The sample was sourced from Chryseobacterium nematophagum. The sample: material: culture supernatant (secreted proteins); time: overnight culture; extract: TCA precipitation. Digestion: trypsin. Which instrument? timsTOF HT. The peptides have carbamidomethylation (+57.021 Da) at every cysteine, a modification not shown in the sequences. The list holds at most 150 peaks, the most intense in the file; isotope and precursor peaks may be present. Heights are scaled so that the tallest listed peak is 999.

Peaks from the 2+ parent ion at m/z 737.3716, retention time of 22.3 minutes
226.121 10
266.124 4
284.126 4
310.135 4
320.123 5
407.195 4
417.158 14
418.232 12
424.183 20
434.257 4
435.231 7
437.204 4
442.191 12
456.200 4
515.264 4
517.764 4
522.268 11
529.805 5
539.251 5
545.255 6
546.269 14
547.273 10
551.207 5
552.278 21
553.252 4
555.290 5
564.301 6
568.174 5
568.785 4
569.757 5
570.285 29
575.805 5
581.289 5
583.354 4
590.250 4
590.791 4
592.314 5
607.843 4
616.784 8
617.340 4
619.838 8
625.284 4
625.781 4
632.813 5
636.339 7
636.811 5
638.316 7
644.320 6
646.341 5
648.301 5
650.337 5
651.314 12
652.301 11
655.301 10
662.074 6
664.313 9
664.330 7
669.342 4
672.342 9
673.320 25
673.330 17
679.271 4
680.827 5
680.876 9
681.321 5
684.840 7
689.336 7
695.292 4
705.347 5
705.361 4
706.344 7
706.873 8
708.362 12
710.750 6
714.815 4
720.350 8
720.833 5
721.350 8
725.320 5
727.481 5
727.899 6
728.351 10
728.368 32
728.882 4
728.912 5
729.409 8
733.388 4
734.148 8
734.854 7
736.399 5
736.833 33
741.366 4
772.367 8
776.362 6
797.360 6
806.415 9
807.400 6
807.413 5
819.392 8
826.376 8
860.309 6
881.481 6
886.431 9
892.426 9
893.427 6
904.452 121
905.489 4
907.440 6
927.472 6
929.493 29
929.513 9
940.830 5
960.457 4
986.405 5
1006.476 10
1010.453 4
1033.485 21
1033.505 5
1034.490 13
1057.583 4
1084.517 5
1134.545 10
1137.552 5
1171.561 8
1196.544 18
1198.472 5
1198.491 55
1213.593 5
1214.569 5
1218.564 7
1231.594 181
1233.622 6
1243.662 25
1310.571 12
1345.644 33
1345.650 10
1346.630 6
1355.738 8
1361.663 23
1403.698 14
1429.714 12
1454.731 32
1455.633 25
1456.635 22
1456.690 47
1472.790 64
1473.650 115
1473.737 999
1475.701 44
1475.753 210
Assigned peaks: 435.231 = y3 +PYR | 522.268 = y4 +S | 651.314 = y5 +E | 807.400 = y7 +GV | 904.452 = y8 +P | 1033.485 = y9 +E | 1134.545 = y10 +T | 1231.594 = y11 +P | 1345.644 = y12 +N | 673.320 = y12 2+ | 570.285 = b5 | 568.785 = b11 2+ | 886.431 = y8-H2O | 1213.593 = y11-H2O | 1214.569 = y11-NH3 | 664.313 = y12-H2O 2+ | 226.121 = b2-NH3 | 552.278 = b5-H2O | 553.252 = b5-NH3 | 706.344 = b7-H2O | 806.415 = b8-NH3 | 728.368 = precursor-H2O 2+ | 1473.737 = precursor | 284.126 = internal EPG | 442.191 = internal NPTE | 581.289 = internal PTEPGV | 807.413 = b8-NH3 iso1 | 1034.490 = y9 iso1
ID: KNPTEPGVESPYR (confidence 0.99)
Modifications: none; Elemental formula: C64H100N18O22; Monoisotopic mass: 1472.7260 Da; Precursor mass error: +1.8 ppm; Bond coverage: 10 of 12; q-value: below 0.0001; Observed mass: 1472.729 Da; Residues whose order the peaks leave open: G7-V8, Y12-R13